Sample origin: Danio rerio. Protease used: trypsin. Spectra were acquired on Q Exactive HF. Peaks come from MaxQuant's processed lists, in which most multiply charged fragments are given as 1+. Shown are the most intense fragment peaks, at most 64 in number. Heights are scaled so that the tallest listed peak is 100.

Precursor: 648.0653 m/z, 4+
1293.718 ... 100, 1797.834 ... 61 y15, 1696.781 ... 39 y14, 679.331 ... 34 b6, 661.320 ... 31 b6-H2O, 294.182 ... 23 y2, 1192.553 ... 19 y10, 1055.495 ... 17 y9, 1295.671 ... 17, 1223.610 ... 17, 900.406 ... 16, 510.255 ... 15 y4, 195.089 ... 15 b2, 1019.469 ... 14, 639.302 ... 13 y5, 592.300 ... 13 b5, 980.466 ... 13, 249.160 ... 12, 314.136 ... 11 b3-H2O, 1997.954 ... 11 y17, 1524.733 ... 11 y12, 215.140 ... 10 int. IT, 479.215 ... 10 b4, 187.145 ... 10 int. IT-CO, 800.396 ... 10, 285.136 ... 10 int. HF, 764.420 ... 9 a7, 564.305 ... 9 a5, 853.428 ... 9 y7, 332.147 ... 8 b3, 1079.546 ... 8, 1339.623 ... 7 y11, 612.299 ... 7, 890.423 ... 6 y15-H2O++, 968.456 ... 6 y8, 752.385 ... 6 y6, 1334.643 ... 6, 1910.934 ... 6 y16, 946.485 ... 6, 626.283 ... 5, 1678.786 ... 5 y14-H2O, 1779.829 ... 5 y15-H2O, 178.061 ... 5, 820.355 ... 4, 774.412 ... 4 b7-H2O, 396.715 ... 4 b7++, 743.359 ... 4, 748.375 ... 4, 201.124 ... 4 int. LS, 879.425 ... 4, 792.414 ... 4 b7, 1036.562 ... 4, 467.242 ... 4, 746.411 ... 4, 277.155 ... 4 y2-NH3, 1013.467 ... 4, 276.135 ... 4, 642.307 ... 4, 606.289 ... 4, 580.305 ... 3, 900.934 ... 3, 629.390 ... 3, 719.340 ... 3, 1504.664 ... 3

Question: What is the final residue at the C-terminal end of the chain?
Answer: That is lysine (K).

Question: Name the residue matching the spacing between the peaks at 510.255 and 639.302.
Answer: Measured gap 129.047 versus residue mass 129.043: a match to glutamate (E).

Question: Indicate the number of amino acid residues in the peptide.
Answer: 22 residues.

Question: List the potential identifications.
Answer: GHHFLSITGDK[Carbamidomethyl]FHSDTIESEFK
Conf.: probable

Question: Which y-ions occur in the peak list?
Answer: y2, y4, y5, y6, y7, y8, y9, y10, y11, y12, y14, y15, y16 and y17.

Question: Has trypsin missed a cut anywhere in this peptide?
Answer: There are none.

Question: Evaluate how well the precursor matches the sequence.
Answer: Calculation gives m/z 648.0647, hence an error of +1.0 ppm.

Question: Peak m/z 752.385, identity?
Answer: Assignment for m/z 752.385: y6, i.e. the last 6 residues (IESEFK), charge 1+.